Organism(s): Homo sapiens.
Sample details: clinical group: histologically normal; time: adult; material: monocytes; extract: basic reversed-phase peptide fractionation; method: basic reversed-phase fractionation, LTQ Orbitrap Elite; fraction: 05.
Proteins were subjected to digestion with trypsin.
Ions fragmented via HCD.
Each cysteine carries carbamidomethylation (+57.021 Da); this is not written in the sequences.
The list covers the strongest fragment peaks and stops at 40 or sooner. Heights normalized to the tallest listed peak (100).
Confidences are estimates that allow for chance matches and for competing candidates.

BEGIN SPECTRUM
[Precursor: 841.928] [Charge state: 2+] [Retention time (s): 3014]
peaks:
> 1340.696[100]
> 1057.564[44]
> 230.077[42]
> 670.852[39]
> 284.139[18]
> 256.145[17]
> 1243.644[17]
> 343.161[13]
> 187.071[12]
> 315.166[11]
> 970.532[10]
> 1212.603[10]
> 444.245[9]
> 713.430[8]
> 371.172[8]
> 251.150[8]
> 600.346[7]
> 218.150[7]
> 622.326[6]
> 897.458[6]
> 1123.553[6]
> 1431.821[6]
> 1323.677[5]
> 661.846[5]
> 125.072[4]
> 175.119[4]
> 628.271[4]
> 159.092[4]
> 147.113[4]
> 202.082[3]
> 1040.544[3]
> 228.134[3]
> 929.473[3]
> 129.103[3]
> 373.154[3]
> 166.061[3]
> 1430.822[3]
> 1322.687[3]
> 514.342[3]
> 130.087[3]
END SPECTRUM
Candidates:
* [Carbamyl]-GEIPWSQELRPEAK: near certain
Modified residues: carbamylation on the N-terminus | Formula: C74H115N21O24 | Bonds covered: 10 of 13 | Order not shown by the fragments: G1-E2, Q7-E8, P11-E12
Fragment ions: 129.103: y1-H2O, 130.087: y1-NH3, 147.113: y1, 159.092: imm. W, 202.082: a2, 218.150: y2, 230.077: b2, 256.145: int PW-CO, 284.139: int PW, 315.166: a3, 343.161: b3, 371.172: int PWS, 444.245: y4, 600.346: y5, 622.326: y10^2+, 628.271: int PWSQE, 661.846: y11-H2O^2+, 670.852: y11^2+, 713.430: y6, 970.532: y8, 1040.544: y9-NH3, 1057.564: y9, 1243.644: y10, 1322.687: y11-H2O, 1323.677: y11-NH3, 1340.696: y11